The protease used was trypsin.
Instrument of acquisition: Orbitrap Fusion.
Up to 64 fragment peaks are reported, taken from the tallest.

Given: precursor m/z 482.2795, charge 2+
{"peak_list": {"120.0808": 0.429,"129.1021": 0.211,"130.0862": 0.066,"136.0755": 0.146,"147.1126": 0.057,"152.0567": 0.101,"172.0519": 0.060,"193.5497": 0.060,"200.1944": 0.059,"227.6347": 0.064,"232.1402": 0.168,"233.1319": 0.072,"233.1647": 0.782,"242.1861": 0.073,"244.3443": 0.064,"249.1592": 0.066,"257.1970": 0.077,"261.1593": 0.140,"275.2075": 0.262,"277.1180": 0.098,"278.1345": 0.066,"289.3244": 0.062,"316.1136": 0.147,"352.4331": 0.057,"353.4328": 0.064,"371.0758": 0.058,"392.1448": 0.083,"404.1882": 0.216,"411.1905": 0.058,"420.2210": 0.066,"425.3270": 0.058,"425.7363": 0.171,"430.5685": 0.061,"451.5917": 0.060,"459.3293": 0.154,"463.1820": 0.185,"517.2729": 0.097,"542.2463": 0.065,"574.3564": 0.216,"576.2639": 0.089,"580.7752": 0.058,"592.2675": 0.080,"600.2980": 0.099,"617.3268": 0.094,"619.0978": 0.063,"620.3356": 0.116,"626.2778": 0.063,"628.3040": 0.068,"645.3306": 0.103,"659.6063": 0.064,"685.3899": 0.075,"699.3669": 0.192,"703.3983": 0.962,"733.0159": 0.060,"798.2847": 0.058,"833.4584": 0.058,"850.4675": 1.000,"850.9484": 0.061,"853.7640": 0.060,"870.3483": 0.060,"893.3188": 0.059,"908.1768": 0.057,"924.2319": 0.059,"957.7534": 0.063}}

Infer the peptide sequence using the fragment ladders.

Taking the precursor at m/z 482.2795 with its charge of 2+, we get a neutral mass of 962.544 Da.

With water plus a proton (19.018) as the starting point, the y ladder from the C-terminus reads:
y1 147.1126: +128.0948 = K
y2 275.2075: +128.0949 = K
y4 459.3293: +184.1218 = possibly A + L/I
y5 574.3564: +115.0271 = D
y6 703.3983: +129.0419 = E
y7 850.4675: +147.0692 = F
Step from the final y ion to the whole peptide (MH+): 113.08 = L/I

From a start of one proton (1.007), the b ions read from the N-terminal end:
b2 261.1593: +260.1520 = possibly F + L/I
b 576.2639: +315.1046 = possibly E + W
Whole peptide (MH+, less water) minus the last b ion: 369.28 = a gap (residues unknown)

Joining the ladders at b 576.2639 and y 459.3293: 71.03 = A
Joining the ladders at b 576.2639 and y 275.2075: 113.09 = L/I

With a calculated mass of 962.544 Da, IFEDAIKK is the matched peptide. These steps cannot tell L from I.

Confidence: 99%
Matched peaks: imm. F = 120.0808; y1-H2O = 129.1021; y1-NH3 = 130.0862; y1 = 147.1126; a2 = 233.1647; int IK = 242.1861; y2-H2O = 257.1970; b2 = 261.1593; y2 = 275.2075; int FE = 277.1180; int EDA = 316.1136; int FED = 392.1448; y7++ = 425.7363; y4 = 459.3293; int FEDA = 463.1820; y5 = 574.3564; b5 = 576.2639; y6-H2O = 685.3899; y6 = 703.3983; y7 = 850.4675